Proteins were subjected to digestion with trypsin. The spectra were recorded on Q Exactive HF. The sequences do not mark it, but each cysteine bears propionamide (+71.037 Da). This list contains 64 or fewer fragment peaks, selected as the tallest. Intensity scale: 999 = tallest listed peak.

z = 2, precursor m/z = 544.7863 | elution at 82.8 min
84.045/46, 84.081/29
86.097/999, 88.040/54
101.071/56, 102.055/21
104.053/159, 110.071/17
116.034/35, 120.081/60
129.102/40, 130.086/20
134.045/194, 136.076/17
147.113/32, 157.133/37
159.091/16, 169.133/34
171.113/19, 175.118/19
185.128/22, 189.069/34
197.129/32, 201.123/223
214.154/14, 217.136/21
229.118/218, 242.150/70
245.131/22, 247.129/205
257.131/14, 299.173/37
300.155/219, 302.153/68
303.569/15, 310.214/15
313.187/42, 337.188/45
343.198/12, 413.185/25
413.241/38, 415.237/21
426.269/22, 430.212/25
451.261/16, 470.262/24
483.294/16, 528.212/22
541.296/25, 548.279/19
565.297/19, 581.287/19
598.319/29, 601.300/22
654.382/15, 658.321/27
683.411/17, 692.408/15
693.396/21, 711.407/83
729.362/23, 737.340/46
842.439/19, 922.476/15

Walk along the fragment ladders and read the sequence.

The precursor's neutral mass is 1087.558 Da, given m/z 544.7863 and charge 2+.

y series, reading in from the C-terminus, initial value water plus a proton (19.018):
y1 134.045: +115.027 = D
y2 247.129: +113.084 = L/I
y(n) 548.279: +301.150 = unidentified residues
From the last y ion to the intact peptide (MH+): 540.29 = unidentified residues

b fragments, read from the N-terminus, starting with one proton (1.007):
b2 229.118: +228.111 = a gap that may be D + L/I, or E + V, or M + P (this step gives no order)
b3 300.155: +71.037 = A
b4 413.241: +113.086 = L/I
b5 541.296: +128.055 = Q
b6 654.382: +113.086 = L/I
b7 711.407: +57.025 = G
b8 842.439: +131.032 = M
From the last b ion to the whole peptide (MH+ - H2O): 228.12 = a gap that may be D + L/I, or E + V (this step gives no order)

Partial sequence: <gap 228.111>ALQLGMLD. I and L are not distinguished.

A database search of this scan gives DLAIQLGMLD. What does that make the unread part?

228.111 = DL (calculated 228.111)
The whole peptide comes to 1087.558 Da, against 1087.558 measured.

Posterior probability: 99%
Fragment annotation:
Imm-Q-NH3	84.045
Imm-L/I	86.097
a1	88.040
Imm-Q	101.071
Imm-M	104.053
y1-H2O	116.034
y1	134.045
internal LA-CO	157.133
internal LG	171.113
internal LA	185.128
internal GM	189.069
a2	201.123
internal IQ-CO	214.154
internal ML-CO	217.136
b2	229.118
internal IQ	242.150
internal ML	245.131
y2	247.129
internal QLG	299.173
b3	300.155
internal LGM	302.153
internal AIQ	313.187
b4	413.241
internal LGML	415.237
internal LAIQ	426.269
internal QLGM	430.212
b5	541.296
y5	548.279
b6	654.382
y6-H2O	658.321
a7	683.411
b7-H2O	693.396
b7	711.407
b8	842.439